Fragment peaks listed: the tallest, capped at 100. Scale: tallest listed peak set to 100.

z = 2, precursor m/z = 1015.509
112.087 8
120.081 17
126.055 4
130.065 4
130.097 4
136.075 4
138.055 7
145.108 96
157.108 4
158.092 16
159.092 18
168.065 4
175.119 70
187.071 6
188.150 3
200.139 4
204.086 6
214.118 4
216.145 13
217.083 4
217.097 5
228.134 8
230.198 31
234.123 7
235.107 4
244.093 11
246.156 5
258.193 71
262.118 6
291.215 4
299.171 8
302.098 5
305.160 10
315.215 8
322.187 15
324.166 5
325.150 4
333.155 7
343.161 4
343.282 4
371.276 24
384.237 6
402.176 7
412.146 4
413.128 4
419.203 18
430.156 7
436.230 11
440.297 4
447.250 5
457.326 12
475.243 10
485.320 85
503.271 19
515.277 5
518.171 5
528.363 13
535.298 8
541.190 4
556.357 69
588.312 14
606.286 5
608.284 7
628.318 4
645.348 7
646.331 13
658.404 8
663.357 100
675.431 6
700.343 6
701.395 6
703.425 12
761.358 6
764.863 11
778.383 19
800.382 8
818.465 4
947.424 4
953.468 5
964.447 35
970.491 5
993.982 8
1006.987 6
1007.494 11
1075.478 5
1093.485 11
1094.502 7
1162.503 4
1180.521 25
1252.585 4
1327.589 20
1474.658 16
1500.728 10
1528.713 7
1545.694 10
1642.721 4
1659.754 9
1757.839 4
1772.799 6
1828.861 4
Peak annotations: 175.119: y1 +R; 322.187: y2 +F; 436.230: y3 +N; 535.298: y4 +V; 663.357: y5 +Q; 778.383: y6 +D; 964.447: y8 +GE; 1093.485: y9 +E; 1180.521: y10 +S; 1327.589: y11 +F; 1474.658: y12 +F; 1545.694: y13 +A; 258.193: b1 +[iTRAQ4plex]-I; 371.276: b2 +I; 485.320: b3 +N; 556.357: b4 +A; 703.425: b5 +F; 157.108: y1-H2O; 158.092: y1-NH3; 305.160: y2-NH3; 419.203: y3-NH3; 646.331: y5-NH3; 761.358: y6-NH3; 947.424: y8-NH3; 1075.478: y9-H2O; 1162.503: y10-H2O; 1642.721: y14-NH3; 230.198: a1; 343.282: a2; 457.326: a3; 528.363: a4; 675.431: a5; 1006.987: prec-NH3^2; 187.071: internal-EG; 200.139: internal-IN-CO; 214.118: internal-VN; 217.083: internal-SE; 217.097: internal-FS-H2O; 228.134: internal-IN; 234.123: internal-NF-CO; 235.107: internal-FS; 244.093: internal-DQ; 262.118: internal-NF; 299.171: internal-INA; 302.098: internal-GED; 333.155: internal-NAF; 343.161: internal-DQV; 430.156: internal-GEDQ; 112.087: immonium R-NH3; 120.081: immonium F; 145.108: intact tag; 1007.494: prec-NH3^2+i
Peptide: [iTRAQ4plex]-IINAFFSEGEDQVNFR
Confidence: 0.99
Runners-up: none
Mods: an iTRAQ 4-plex tag on the N-terminus
Theoretical neutral mass: 2029.0027 Da
Explained intensity: 76%
Bond coverage: 14 of 15
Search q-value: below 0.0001
Species: Mus musculus
Neutral mass: 2029.003 Da

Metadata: Organism(s): Mus musculus. Sample conditions: material: sperm; itraq mix: Cmtm4 knockout and wild type. Proteolysis was carried out with trypsin. The mass spectrometer was Q Exactive.